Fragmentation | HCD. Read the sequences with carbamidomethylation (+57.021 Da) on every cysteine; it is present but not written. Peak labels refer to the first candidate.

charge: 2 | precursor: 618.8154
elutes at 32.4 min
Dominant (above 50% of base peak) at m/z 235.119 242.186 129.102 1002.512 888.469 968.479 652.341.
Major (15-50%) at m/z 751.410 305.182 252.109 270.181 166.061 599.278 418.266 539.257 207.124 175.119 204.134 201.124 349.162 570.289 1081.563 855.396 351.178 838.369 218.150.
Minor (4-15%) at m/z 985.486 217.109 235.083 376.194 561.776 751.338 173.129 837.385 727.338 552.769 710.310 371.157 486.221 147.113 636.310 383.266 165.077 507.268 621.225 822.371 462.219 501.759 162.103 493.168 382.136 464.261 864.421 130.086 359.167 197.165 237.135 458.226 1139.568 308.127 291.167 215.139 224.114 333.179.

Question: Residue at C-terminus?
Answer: The residue is arginine (R).

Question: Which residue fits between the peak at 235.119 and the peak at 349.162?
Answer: The interval measures 114.043 and matches asparagine (N), residue mass 114.043.

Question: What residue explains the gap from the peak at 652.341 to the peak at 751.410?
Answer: The interval measures 99.069 and matches valine (V), residue mass 99.068.

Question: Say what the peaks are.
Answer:
m/z 235.119: b2
m/z 1002.512: y8
m/z 888.469: y7
m/z 652.341: y5
m/z 751.410: y6
m/z 539.257: y4
m/z 207.124: a2
m/z 175.119: y1
m/z 349.162: b3
m/z 570.289: y9^2
m/z 351.178: internal NHV
m/z 985.486: y8-17
m/z 217.109: b2-18
m/z 376.194: y3
m/z 561.776: y9-17^2
m/z 486.221: b4
m/z 501.759: y8^2
m/z 464.261: internal NHVL
m/z 359.167: y3-17
m/z 458.226: a4
m/z 1139.568: y9

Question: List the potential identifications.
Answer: {"PHNHVLYSNR": "99%"}